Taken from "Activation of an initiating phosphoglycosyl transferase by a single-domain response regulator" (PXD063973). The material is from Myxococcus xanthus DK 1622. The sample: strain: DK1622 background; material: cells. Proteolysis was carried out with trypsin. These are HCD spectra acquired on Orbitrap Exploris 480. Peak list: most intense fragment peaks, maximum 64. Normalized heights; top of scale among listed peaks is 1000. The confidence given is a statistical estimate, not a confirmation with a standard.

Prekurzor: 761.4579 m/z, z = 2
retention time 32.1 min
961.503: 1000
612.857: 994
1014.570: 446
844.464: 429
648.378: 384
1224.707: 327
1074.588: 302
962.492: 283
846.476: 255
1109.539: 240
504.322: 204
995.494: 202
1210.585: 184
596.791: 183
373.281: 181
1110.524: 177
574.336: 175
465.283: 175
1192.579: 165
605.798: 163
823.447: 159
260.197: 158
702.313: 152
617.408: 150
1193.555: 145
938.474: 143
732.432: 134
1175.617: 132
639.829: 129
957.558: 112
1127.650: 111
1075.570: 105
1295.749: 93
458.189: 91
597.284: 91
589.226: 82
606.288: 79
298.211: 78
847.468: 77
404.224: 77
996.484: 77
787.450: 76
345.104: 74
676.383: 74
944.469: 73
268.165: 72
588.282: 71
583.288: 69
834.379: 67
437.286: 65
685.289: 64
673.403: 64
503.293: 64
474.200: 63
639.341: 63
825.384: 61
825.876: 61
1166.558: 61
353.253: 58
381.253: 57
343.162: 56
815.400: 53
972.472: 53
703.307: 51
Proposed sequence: LLAPLGLGNVAVQTR, probability 99%
Mass error: -1.7 ppm; Intensity explained: 35%; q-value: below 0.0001; Order not shown by the fragments: Q13-R15
Fragment matches: 268.165 -> PLG internal; 298.211 -> b3+; 381.253 -> PLGL internal; 404.224 -> y3+; 503.293 -> y4+; 574.336 -> y5+; 612.857 -> y12++; 648.378 -> y13++; 673.403 -> y6+; 787.450 -> y7+; 844.464 -> y8+; 957.558 -> y9+; 1014.570 -> y10+; 1127.650 -> y11+; 1224.707 -> y12+; 1295.749 -> y13+